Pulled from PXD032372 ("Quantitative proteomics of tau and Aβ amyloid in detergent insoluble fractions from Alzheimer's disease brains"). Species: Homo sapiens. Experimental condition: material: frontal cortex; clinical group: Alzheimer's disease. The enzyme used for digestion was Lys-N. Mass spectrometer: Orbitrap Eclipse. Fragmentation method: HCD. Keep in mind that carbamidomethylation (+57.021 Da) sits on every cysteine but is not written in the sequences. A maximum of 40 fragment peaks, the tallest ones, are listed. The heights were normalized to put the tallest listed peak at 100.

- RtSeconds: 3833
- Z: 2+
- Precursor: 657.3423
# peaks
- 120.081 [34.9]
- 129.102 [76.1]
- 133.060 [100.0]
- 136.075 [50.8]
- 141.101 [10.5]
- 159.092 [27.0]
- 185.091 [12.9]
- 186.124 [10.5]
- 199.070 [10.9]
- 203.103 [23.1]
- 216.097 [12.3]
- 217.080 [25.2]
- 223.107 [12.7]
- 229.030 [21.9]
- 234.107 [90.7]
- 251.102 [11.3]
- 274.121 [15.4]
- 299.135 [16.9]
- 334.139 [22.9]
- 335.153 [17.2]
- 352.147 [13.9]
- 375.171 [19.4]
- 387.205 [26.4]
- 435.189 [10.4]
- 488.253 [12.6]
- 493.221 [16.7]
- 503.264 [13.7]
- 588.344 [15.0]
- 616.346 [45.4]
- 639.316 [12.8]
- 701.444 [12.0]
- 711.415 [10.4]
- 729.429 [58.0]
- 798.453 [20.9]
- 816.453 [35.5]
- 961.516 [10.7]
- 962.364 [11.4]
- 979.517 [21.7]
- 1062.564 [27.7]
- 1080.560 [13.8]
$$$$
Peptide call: KTCLLISYTTN
Confidence in the match: high
Could also be: nothing close
PTMs: only the fixed ones; Elemental formula: C57H96N14O19S; Monoisotopic mass: 1312.6697 Da; Intensity explained: 70%
Fragment annotation:
133.060  y(1)
136.075  immonium Y
185.091  int. TT-H2O
203.103  int. TT
216.097  y(2)-H2O
217.080  y(2)-NH3
223.107  int. SY-CO
234.107  y(2)
251.102  int. SY
274.121  int. CL
334.139  int. SYT-H2O
335.153  y(3)
352.147  int. SYT
387.205  int. CLL
488.253  int. TCLL
503.264  b(4)
616.346  b(5)
711.415  b(6)-H2O
729.429  b(6)
798.453  b(7)-H2O
816.453  b(7)
961.516  b(8)-H2O
979.517  b(8)
1062.564  b(9)-H2O
1080.560  b(9)